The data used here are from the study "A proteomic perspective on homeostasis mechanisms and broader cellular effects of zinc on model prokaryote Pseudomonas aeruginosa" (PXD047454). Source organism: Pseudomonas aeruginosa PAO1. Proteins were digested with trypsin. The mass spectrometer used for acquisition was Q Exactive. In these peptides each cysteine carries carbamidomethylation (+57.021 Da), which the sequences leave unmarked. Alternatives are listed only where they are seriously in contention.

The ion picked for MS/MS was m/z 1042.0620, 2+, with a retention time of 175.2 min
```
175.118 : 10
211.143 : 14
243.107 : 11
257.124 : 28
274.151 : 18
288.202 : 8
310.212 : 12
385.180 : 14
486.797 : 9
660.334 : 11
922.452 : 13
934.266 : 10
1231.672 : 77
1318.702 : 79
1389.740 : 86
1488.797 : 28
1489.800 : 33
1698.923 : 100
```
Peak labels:
175.118,y1 +R
288.202,y2 +I
922.452,y8
1231.672,y11 +PLV
1318.702,y12 +S
1389.740,y13 +A
1488.797,y14 +V
1698.923,y16 +PL
257.124,b3 +AAN
385.180,b4 +Q
211.143,internal-PL
243.107,internal-NQ
310.212,internal-PLV
1489.800,y14+i
First choice: AANQPLVASPLVFASEAEIR
Reliability: probable
Modified residues: none
Calculated mass: 2082.1110 Da
Explained intensity: 91%
Backbone bonds with an ion: 9 of 19
Precursor neutral mass: 2082.109 Da